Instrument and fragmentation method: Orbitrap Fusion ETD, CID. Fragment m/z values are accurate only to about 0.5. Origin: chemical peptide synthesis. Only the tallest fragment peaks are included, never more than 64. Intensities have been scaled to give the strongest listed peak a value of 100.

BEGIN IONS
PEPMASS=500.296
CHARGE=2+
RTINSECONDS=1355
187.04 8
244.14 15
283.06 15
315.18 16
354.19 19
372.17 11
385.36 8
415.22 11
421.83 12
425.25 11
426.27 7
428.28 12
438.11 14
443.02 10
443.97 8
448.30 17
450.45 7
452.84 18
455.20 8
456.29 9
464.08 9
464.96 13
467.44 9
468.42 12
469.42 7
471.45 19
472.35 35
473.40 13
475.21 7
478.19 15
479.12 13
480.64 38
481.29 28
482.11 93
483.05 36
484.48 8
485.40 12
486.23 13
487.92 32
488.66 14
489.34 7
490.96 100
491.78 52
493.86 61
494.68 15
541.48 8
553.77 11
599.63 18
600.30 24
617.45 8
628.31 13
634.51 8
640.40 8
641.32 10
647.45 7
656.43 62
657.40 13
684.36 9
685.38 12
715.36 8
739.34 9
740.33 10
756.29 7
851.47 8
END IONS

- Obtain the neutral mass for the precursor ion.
  998.577 Da, i.e. (m/z − 1.00728) × 2.

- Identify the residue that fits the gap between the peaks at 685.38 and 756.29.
  The spacing comes out at 70.91. That corresponds to alanine (A), residue mass 71.04.

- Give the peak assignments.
  y2 (244.14), y3 (315.18), y4 (428.28), y6 (628.31), y7 (715.36), y8^2+ (415.22), b4 (372.17), b7 (685.38), b8 (756.29), b4-18 (354.19), b5-18 (455.20), b5-17 (456.29), b8-17 (739.34), p-18^2+ (490.96)

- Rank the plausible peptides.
  LGNSTVIAPK 98%

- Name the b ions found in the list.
  b4, b7 and b8.